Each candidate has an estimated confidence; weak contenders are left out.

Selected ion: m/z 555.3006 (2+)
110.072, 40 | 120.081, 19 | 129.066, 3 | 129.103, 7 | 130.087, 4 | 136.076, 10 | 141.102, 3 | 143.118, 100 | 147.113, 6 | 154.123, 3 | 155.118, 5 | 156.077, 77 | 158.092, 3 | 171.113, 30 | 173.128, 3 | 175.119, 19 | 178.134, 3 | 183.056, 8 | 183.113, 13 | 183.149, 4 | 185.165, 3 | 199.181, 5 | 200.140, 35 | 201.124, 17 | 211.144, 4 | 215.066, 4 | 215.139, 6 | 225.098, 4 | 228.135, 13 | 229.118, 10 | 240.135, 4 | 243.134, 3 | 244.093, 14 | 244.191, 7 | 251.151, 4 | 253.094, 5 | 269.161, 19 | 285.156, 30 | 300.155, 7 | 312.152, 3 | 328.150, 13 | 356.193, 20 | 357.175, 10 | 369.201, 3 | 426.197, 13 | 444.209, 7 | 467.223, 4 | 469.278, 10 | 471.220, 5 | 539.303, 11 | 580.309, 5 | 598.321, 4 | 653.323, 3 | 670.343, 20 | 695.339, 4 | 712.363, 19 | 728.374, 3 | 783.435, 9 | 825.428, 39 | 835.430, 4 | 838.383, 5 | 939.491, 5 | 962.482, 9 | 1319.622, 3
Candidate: GININELSLH [high, 99%]
Chemical formula: C48H80N14O16
Precursor mass error: -0.9 ppm
Share of listed intensity explained: 63%
Neutral mass: 1108.587 Da
Termini: one end was not made by the enzyme
Order not fixed by the main ion series: G1-I2
Peaks accounted for:
110.072, 40 (immonium H) | 120.081, 19 (?) | 129.066, 3 (?) | 129.103, 7 (?) | 130.087, 4 (?) | 136.076, 10 (?) | 141.102, 3 (?) | 143.118, 100 (a2) | 147.113, 6 (?) | 154.123, 3 (?) | 155.118, 5 (?) | 156.077, 77 (y1) | 158.092, 3 (?) | 171.113, 30 (b2) | 173.128, 3 (int(LS-28)) | 175.119, 19 (?) | 178.134, 3 (?) | 183.056, 8 (?) | 183.113, 13 (int(LS-18)) | 183.149, 4 (?) | 185.165, 3 (?) | 199.181, 5 (?) | 200.140, 35 (int(IN-28)) | 201.124, 17 (int(LS)) | 211.144, 4 (?) | 215.066, 4 (?) | 215.139, 6 (int(EL-28)) | 225.098, 4 (?) | 228.135, 13 (int(IN)) | 229.118, 10 (?) | 240.135, 4 (?) | 243.134, 3 (int(EL)) | 244.093, 14 (int(NE)) | 244.191, 7 (?) | 251.151, 4 (y2-18) | 253.094, 5 (?) | 269.161, 19 (y2) | 285.156, 30 (b3) | 300.155, 7 (?) | 312.152, 3 (?) | 328.150, 13 (?) | 356.193, 20 (y3) | 357.175, 10 (int(INE)) | 369.201, 3 (?) | 426.197, 13 (?) | 444.209, 7 (int(NELS)) | 467.223, 4 (?) | 469.278, 10 (y4) | 471.220, 5 (int(NINE)) | 539.303, 11 (?) | 580.309, 5 (y5-18) | 598.321, 4 (y5) | 653.323, 3 (?) | 670.343, 20 (?) | 695.339, 4 (y6-17) | 712.363, 19 (y6) | 728.374, 3 (?) | 783.435, 9 (?) | 825.428, 39 (?) | 835.430, 4 (?) | 838.383, 5 (?) | 939.491, 5 (y8) | 962.482, 9 (?) | 1319.622, 3 (?)

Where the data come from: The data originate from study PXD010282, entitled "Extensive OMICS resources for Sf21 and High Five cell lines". The study's record names Spodoptera frugiperda and Trichoplusia ni. Experimental condition: strain: Sf21; material: cells; extract: tryptic peptides, high pH reversed-phase prefractionated; method: MaxQuant Andromeda peak list, HCD FTMS. Digestion enzyme: trypsin. Fragments with a clear isotope pattern were recalculated as singly charged ions.